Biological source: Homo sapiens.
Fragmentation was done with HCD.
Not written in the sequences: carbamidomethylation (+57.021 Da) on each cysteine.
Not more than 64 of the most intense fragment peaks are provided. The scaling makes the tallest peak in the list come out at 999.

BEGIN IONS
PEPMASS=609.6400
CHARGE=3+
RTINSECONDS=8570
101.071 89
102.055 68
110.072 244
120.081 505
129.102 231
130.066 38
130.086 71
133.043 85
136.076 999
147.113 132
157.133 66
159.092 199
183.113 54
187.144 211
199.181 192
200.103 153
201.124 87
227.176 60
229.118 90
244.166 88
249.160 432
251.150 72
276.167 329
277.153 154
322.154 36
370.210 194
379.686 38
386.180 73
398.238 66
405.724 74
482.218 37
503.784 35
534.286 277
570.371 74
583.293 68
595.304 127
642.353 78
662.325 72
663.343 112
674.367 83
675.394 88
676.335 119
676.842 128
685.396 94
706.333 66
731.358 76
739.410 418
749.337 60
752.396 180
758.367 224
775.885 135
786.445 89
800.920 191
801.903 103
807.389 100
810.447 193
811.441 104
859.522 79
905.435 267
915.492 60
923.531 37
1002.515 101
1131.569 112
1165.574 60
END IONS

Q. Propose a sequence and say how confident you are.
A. YLAQWYSETN(+0.98)GRIPK (0.99)

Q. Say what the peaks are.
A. 101.071: immonium Q | 102.055: immonium E | 129.102: y1-H2O | 130.086: y1-NH3 | 136.076: immonium Y | 147.113: y1 | 159.092: immonium W | 244.166: y2 | 249.160: a2 | 277.153: b2 | 386.180: int AQW | 570.371: y5 | 583.293: y10^2 | 662.325: b5 | 676.335: y11^2 | 676.842: y11^2 iso1 | 685.396: y6 | 731.358: y12-H2O^2 | 775.885: y13^2 | 786.445: y7 | 807.389: b6-H2O | 915.492: y8 | 1002.515: y9 | 1165.574: y10

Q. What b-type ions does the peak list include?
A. b2 and b5.

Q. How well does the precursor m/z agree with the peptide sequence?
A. The calculated m/z equals 609.6406; accordingly, the error equals -0.9 ppm.

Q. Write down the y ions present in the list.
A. y1, y2, y5, y6, y7, y8, y9, y10, y11 and y13.

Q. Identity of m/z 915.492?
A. The peak at m/z 915.492 is the ion y8, which here means the last 8 residues (ETNGRIPK), charge 1+.